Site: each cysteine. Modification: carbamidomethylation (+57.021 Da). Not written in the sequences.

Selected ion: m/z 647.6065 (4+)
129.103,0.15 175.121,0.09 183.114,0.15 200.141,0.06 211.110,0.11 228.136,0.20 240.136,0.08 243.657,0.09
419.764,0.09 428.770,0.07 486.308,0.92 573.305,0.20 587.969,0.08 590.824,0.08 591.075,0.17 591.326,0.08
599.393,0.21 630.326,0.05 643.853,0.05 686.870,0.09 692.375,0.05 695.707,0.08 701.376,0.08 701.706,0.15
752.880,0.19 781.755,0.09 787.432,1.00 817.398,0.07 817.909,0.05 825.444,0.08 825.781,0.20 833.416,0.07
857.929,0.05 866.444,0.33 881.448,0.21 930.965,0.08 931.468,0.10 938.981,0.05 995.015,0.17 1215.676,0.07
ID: LNPAANHRLRNDFPDEKIPTLR
How sure: 0.90
Modifications: none; Chemical formula: C113H183N37O33; Precursor error: +7.3 ppm; Bonds covered: 8 of 21; Observed mass: 2586.397 Da
Fragment annotation: 175.121: y(1), 486.308: y(4), 243.657: y(4)^2+, 599.393: y(5), 428.770: y(7)^2+, 1215.676: y(10), 787.432: y(20)^3+, 590.824: y(20)^4+, 825.444: y(21)^3+, 228.136: b(2), 686.870: b(12)^2+, 866.444: b(15)^2+, 930.965: b(16)^2+, 995.015: b(17)^2+, 701.376: b(18)^3+, 419.764: y(7)-H2O^2+, 211.110: b(2)-NH3, 857.929: b(15)-NH3^2+, 200.141: a(2), 240.136: PAA internal, 591.075: y(20)^4+ isotope, 591.326: y(20)^4+ 2nd isotope, 701.706: b(18)^3+ isotope, 825.781: y(21)^3+ isotope, 931.468: b(16)^2+ isotope

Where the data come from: Sampled organism(s): Homo sapiens. The digesting enzyme was trypsin. Fragmented by HCD.